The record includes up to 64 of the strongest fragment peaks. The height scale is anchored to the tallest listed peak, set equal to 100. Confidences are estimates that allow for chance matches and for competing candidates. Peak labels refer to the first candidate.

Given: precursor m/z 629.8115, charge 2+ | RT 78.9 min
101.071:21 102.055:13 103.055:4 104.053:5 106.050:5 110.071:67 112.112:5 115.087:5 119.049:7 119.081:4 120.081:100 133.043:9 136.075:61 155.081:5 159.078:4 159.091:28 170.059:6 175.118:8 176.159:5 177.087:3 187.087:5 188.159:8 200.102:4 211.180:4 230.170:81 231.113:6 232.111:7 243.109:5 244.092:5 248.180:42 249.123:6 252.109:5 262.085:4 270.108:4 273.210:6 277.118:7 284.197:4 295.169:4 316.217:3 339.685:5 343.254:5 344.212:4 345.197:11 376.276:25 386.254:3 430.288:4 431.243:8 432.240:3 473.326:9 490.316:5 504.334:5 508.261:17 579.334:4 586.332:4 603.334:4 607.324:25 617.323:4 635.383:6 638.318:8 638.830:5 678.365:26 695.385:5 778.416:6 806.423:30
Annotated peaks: 120.081 is immonium F, 230.170 is whole tag, 136.075 is immonium Y, 806.423 is b5, 678.365 is b4, 607.324 is b3, 101.071 is immonium Q, 508.261 is b2, 102.055 is immonium E, 345.197 is b1, 106.050 is y1, 159.078 is y2-H2O, 579.334 is a3, 177.087 is y2
Best hit: (tmt)-DYVAQFEAS - 99%
PTMs: a TMT 6/10/11-plex tag on the N-terminus; Mass error: +0.3 ppm; Matched intensity: 50%; Bonds covered: 7 of 8; Protein match: Apolipoprotein A-I (APOA1, P15497); Position in protein: 51-59; Taxon: Bos taurus; Cleavage: one end was not made by the enzyme

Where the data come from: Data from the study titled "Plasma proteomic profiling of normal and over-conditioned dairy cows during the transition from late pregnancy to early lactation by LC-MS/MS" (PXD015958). The specimen is from Bos taurus. Sample conditions: strain: Holstein; material: blood plasma. Cleavage enzyme: trypsin. Instrument | Q Exactive Plus.